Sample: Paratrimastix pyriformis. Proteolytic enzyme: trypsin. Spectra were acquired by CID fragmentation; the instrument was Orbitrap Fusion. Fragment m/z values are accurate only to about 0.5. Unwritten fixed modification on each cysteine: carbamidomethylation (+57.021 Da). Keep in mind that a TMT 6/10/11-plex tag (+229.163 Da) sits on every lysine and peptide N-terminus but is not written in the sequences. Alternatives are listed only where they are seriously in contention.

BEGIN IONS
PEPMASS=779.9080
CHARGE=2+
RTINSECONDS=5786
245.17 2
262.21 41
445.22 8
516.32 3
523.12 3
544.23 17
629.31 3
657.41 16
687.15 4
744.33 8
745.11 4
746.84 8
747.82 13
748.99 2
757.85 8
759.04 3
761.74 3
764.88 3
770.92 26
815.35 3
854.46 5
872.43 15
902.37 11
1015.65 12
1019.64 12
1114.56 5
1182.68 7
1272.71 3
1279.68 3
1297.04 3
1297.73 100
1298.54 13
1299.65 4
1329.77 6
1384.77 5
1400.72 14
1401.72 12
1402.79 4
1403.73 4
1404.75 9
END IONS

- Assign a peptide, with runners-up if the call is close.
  {"GGTVLSQFYDSR": 0.99}

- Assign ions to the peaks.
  {"262.21": "y2", "687.15": "y5", "815.35": "y6", "902.37": "y7", "1015.65": "y8", "1114.56": "y9", "1272.71": "y11", "445.22": "b3", "544.23": "b4", "657.41": "b5", "744.33": "b6", "872.43": "b7", "1019.64": "b8", "1182.68": "b9", "1297.73": "b10", "1384.77": "b11", "245.17": "y2-NH3", "523.12": "y4-NH3", "854.46": "b7-H2O", "1279.68": "b10-H2O", "516.32": "a4", "629.31": "a5", "770.92": "prec-H2O^2", "1298.54": "b10 13C"}